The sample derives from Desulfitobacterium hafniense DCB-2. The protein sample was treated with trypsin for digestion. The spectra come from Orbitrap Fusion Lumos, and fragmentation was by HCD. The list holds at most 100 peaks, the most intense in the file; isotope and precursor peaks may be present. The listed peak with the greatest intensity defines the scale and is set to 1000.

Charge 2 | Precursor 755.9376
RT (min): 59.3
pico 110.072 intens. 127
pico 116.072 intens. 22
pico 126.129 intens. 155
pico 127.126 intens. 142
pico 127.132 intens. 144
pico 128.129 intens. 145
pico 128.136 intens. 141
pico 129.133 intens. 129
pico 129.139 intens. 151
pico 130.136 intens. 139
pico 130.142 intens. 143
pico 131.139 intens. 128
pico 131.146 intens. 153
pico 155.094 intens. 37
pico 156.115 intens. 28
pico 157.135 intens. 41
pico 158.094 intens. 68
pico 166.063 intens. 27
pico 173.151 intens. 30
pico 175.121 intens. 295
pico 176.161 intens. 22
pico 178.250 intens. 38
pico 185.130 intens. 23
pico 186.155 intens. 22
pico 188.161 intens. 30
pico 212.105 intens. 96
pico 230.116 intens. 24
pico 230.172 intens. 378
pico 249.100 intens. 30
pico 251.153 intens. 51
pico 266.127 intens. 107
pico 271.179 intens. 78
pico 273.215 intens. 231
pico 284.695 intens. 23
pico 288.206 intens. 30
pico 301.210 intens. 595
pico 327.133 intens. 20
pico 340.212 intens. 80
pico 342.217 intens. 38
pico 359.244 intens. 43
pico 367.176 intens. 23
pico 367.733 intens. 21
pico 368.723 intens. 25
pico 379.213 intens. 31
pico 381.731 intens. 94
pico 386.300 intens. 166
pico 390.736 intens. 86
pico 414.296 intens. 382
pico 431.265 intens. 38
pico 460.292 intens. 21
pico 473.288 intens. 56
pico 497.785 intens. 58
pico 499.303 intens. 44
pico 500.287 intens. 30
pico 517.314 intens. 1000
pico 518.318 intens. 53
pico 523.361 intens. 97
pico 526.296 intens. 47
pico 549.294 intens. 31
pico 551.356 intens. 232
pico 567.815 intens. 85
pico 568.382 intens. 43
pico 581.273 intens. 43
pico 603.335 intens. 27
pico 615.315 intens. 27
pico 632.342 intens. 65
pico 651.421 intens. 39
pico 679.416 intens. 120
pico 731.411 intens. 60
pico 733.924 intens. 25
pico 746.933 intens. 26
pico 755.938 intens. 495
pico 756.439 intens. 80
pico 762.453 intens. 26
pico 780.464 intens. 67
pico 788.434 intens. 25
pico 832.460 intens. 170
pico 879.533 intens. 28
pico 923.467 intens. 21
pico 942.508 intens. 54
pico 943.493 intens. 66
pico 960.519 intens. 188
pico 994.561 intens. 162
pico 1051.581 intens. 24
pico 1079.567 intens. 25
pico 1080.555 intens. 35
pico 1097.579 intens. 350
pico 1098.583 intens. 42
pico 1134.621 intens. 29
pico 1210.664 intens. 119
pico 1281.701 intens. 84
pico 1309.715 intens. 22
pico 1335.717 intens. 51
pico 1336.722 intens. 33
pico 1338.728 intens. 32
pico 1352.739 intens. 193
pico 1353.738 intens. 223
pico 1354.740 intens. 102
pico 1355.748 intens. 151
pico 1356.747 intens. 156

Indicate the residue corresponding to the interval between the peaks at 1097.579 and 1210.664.
gap=113.085; residue=leucine or isoleucine (L/I); residue mass=113.084

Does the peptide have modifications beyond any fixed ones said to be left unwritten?
Yes. To report: a TMT 6/10/11-plex tag on the N-terminus.

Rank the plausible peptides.
[+229.1629]-AIHQTVDGTALR (very high)

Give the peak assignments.
175.121  y1
288.206  y2
359.244  y3
460.292  y4
517.314  y5
632.342  y6
731.411  y7
832.460  y8
960.519  y9
1097.579  y10
549.294  y10²⁺
1210.664  y11
301.210  b1
414.296  b2
551.356  b3
679.416  b4
780.464  b5
879.533  b6
994.561  b7
497.785  b7²⁺
1051.581  b8
526.296  b8²⁺
158.094  y1-NH3
271.179  y2-NH3
342.217  y3-NH3
499.303  y5-H2O
500.287  y5-NH3
615.315  y6-NH3
942.508  y9-H2O
943.493  y9-NH3
1079.567  y10-H2O
1080.555  y10-NH3
762.453  b5-H2O
431.265  b6-H2O²⁺
1134.621  b9-H2O
567.815  b9-H2O²⁺
603.335  b10-H2O²⁺
273.215  a1
386.300  a2
523.361  a3
651.421  a4
746.933  precursor-H2O²⁺
755.938  precursor²⁺
157.135  int(AL-CO)
185.130  int(AL)
212.105  int(QT-H2O)
230.116  int(QT)
251.153  int(IH)
266.127  int(HQ)
367.176  int(HQT)
379.213  int(IHQ)
110.072  immonium H
230.172  cleaved tag
126.129  reporter ion
127.126  reporter ion
127.132  reporter ion
128.129  reporter ion
128.136  reporter ion
129.133  reporter ion
129.139  reporter ion
130.136  reporter ion
130.142  reporter ion
131.139  reporter ion
131.146  reporter ion
518.318  y5 isotope
756.439  precursor²⁺ isotope
1098.583  y10 isotope

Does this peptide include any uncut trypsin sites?
Count: 0.